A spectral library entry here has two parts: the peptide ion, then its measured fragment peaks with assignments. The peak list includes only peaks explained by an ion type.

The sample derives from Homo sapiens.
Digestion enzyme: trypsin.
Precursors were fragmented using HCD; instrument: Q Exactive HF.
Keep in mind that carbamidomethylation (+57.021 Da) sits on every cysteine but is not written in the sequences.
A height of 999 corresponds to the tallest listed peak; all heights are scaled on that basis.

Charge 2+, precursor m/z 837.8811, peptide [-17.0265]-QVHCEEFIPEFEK
(120.081, 309) <imm. F>;(129.102, 412) <y(1)-H2O>
(130.086, 143) <y(1)-NH3>;(147.113, 344) <y(1)>
(227.102, 197) <int PE>;(258.143, 137) <y(2)-H2O>
(320.169, 144) <a(3)>;(348.166, 403) <b(3)>
(423.224, 274) <y(3)>;(480.200, 115) <a(4)>
(503.214, 140) <int PEFE>;(508.197, 181) <b(4)>
(637.240, 193) <b(5)>;(649.320, 999) <y(5)>
(732.831, 145) <y(11)++>;(766.279, 384) <b(6)>
(913.351, 565) <b(7)>;(1026.438, 327) <b(8)>
P(correct): 99%

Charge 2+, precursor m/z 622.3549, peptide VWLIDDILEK
(159.091, 175) <imm. W>;(258.161, 714) <a(2)>
(286.156, 984) <b(2)>;(344.145, 175) <int IDD>
(389.239, 290) <y(3)>;(399.239, 169) <b(3)>
(457.229, 339) <int LIDD>;(617.348, 161) <y(5)>
(732.372, 370) <y(6)>;(845.466, 733) <y(7)>
(958.544, 999) <y(8)>
P(correct): 99%

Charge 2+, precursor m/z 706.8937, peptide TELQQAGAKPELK
(129.102, 795) <y(1)-H2O>;(147.113, 534) <y(1)>
(231.097, 999) <b(2)>;(260.198, 323) <y(2)>
(344.182, 296) <b(3)>;(462.265, 944) <y(9)-H2O++>
(486.291, 793) <y(4)>;(591.848, 387) <y(11)++>
(742.449, 443) <y(7)>;(813.479, 719) <y(8)>
(924.521, 341) <y(9)-NH3>;(941.545, 265) <y(9)>
P(correct): 99%

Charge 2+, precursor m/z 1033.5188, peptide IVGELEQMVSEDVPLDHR
(175.119, 464) <y(1)>;(185.165, 190) <a(2)>
(213.161, 186) <b(2)>;(243.135, 114) <int EL>
(300.154, 144) <int GEL>;(312.178, 999) <y(2)>
(399.224, 280) <b(4)>;(637.342, 831) <y(5)>
(736.412, 267) <y(6)>;(851.440, 144) <y(7)>
(900.451, 138) <b(8)>;(980.476, 151) <y(8)>
(1024.512, 136) <prec-H2O++>;(1067.512, 653) <y(9)>
(1166.577, 371) <y(10)>;(1297.621, 252) <y(11)>
(1425.676, 188) <y(12)>;(1554.724, 143) <y(13)>
P(correct): 99%